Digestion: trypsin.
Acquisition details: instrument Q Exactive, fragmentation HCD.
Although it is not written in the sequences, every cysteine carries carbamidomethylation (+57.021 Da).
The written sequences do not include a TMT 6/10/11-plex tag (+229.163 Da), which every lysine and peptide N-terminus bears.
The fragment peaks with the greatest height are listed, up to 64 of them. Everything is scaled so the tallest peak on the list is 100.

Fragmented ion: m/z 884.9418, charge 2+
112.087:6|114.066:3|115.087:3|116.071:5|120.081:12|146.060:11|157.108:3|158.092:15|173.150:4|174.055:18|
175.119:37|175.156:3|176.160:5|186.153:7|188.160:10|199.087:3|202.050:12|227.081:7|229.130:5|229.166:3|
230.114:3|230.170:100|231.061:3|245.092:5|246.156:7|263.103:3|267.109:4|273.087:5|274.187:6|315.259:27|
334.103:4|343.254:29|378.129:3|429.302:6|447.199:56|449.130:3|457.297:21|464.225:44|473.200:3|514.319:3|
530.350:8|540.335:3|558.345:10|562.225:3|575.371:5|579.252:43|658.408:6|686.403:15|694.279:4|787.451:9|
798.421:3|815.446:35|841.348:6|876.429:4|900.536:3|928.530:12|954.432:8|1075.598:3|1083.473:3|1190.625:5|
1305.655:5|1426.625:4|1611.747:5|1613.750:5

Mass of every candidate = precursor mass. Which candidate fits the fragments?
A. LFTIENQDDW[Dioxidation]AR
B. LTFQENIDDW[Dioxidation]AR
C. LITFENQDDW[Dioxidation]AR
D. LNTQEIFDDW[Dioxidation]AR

D

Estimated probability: 0.90
Annotated peaks: intact tag (230.17), y(3)-NH3 (447.20), y(3) (464.23), y(4) (579.25), y(1) (175.12), b(5) (815.45), b(1) (343.25), a(1) (315.26), b(2) (457.30), b(4) (686.40), y(1)-NH3 (158.09), b(6) (928.53), imm F (120.08), b(3) (558.35), a(5) (787.45), a(3) (530.35), y(7) (954.43), y(2) (246.16), a(4) (658.41), imm R-NH3 (112.09), a(2) (429.30), y(6) (841.35), b(8) (1190.63), b(9) (1305.66), y(2)-NH3 (229.13), internal DW[Dioxidation] (334.10), prec-NH3^2 (876.43), y(11) (1426.63), y(5) (694.28), internal DDW[Dioxidation] (449.13), a(6) (900.54), internal NTQE (473.20), b(5)-NH3 (798.42), y(4)-NH3 (562.23), internal FD (263.10), internal FDD (378.13), internal DD (231.06), b(3)-H2O (540.34), y(8) (1083.47), b(7) (1075.60), internal TQ (230.11), y(1)-H2O (157.11)